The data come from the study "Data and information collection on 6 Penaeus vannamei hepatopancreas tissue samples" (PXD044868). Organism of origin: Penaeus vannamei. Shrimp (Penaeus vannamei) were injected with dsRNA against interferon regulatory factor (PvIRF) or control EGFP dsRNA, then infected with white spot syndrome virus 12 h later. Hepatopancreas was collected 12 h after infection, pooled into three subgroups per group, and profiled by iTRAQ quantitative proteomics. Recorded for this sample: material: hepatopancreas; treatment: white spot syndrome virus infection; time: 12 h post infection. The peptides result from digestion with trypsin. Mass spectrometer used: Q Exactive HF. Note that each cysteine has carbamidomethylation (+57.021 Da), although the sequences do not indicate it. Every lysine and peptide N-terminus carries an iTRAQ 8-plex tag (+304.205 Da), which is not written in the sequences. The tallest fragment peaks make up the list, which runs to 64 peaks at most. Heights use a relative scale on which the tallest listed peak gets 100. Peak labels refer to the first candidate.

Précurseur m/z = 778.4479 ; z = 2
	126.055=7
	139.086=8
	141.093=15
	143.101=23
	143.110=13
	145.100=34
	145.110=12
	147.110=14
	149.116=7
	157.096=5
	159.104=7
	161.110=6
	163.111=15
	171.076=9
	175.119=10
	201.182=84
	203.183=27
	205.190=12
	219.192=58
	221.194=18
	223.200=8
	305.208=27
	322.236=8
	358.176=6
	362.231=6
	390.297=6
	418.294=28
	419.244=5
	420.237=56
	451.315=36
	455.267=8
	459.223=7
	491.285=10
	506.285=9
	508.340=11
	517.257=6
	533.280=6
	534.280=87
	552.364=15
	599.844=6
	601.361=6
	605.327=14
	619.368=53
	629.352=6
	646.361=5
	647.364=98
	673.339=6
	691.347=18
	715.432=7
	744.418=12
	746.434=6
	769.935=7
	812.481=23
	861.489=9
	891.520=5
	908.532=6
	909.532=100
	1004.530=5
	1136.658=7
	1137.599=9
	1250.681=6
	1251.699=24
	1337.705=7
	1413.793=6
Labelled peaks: int PPY = 358.176; b1 = 420.237; y1 = 451.315; y5(2+) = 455.267; int PPYT = 459.223; a2 = 506.285; b2-NH3 = 517.257; b2 = 534.280; y2 = 552.364; a3 = 619.368; b3-H2O = 629.352; b3 = 647.364; y3 = 715.432; b4 = 744.418; prec-NH3(2+) = 769.935; y4 = 812.481; y5-H2O = 891.520; y5 = 909.532; b6 = 1004.530; y7 = 1136.658
Shortlist:
  DNLPPYTK (0.99)
Calculated monoisotopic mass: 1554.8867 Da
Mass error: -3.5 ppm
Explained intensity: 47%
Backbone bonds with an ion: 7 of 7
Neutral mass: 1554.881 Da